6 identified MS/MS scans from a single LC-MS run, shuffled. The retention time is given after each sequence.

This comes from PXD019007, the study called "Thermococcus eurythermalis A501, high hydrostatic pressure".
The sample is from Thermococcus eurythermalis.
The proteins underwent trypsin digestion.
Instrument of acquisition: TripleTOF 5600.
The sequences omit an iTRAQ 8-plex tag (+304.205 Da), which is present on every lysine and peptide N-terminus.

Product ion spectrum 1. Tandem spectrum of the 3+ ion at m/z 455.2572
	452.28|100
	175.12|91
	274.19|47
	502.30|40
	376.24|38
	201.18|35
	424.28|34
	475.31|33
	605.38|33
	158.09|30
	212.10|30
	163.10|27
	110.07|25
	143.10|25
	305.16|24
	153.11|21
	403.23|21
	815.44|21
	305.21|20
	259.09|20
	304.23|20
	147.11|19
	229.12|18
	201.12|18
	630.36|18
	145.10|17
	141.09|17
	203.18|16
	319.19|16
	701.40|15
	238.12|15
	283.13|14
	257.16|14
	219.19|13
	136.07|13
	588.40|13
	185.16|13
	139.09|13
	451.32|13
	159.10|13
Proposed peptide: FPNAQVEVR (prob. 99%)
Interpreted peaks:
158.09	y1-NH3
175.12	y1
257.16	y2-NH3
274.19	y2
403.23	y3
452.28	b1
502.30	y4
630.36	y5
701.40	y6
815.44	y7
RT: 19.5 min

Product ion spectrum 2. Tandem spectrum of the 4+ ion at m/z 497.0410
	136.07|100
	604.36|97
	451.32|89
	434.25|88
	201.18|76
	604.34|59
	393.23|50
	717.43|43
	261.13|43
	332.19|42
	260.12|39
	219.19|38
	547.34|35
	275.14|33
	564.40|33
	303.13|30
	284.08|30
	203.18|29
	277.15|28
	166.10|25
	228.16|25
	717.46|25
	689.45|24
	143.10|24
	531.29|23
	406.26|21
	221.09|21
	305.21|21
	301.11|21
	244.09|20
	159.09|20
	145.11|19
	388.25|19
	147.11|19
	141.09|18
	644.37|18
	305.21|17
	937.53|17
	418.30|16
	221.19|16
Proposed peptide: ELGLYGAGQDLLK (prob. 99%)
Interpreted peaks:
136.07	imm Y
301.11	GQD internal
388.25	y4-NH3 2+
406.26	a1
434.25	b1
451.32	y1
547.34	b2
564.40	y2
604.36	b3
689.45	a4
717.46	b4
937.53	b6
RT: 32.6 min

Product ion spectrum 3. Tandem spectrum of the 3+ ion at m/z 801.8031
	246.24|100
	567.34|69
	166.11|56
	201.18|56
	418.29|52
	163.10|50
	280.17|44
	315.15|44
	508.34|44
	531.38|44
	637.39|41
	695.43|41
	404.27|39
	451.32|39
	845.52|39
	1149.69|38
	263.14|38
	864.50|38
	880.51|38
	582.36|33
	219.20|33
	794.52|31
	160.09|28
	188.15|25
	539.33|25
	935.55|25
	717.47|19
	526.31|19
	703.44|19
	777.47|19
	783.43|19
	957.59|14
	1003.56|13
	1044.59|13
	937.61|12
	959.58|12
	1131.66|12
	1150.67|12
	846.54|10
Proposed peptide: VYPLSIATPLSYVLMK (prob. 99%)
Interpreted peaks:
451.32	y1
567.34	b2
582.36	y2
695.43	y3
777.47	b4
794.52	y4
864.50	b5
957.59	y5
959.58	b6-H2O
1044.59	y6
1131.66	b8-H2O
1149.69	b8
RT: 46.7 min

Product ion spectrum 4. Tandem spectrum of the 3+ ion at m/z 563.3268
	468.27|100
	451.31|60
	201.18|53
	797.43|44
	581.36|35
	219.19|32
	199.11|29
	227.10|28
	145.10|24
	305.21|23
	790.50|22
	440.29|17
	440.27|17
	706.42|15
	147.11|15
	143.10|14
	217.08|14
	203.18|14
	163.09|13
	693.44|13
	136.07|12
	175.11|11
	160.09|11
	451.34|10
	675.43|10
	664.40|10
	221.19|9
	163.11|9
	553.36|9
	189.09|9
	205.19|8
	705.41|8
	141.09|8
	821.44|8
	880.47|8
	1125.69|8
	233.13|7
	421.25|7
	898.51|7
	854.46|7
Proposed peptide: YITDTPELK (prob. 99%)
Interpreted peaks:
136.07	imm Y
189.09	TD-CO internal
199.11	TP internal
217.08	TD internal
227.10	PE internal
305.21	cleaved tag
451.31	y1
468.27	b1
553.36	a2
581.36	b2
664.40	b3-H2O
675.43	y3-H2O
693.44	y3
790.50	y4
797.43	b4
880.47	b5-H2O
RT: 23.1 min

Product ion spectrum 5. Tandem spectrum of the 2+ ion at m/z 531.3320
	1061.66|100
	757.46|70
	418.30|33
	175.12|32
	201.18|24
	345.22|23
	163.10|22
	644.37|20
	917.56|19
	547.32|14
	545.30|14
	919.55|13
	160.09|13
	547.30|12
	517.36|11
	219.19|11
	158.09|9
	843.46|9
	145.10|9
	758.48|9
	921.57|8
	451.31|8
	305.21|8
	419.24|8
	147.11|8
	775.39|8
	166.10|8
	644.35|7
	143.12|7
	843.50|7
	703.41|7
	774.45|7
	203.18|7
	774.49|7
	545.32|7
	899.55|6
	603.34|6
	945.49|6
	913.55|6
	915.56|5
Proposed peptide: LVAEGIR (prob. 99%)
Interpreted peaks:
158.09	y1-NH3
175.12	y1
345.22	y3
418.30	b1
517.36	b2
545.30	y5
644.37	y6
774.45	b5
1061.66	parent
RT: 19.0 min

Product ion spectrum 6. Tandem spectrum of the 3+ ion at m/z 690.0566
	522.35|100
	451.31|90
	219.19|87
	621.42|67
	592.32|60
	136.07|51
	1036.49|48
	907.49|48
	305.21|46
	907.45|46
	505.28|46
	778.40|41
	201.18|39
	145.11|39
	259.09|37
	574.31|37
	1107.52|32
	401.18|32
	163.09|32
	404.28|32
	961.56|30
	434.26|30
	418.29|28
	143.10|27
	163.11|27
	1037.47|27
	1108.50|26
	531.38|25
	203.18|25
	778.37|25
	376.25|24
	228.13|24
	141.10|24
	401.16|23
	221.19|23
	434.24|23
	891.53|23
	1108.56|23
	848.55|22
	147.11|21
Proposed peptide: EASWEEAINLVAK (prob. 99%)
Interpreted peaks:
305.21	cleaved tag
434.26	b1
451.31	y1
505.28	b2
522.35	y2
574.31	b3-H2O
592.32	b3
621.42	y3
778.40	b4
848.55	y5
907.45	b5
1036.49	b6
1107.52	b7
RT: 38.9 min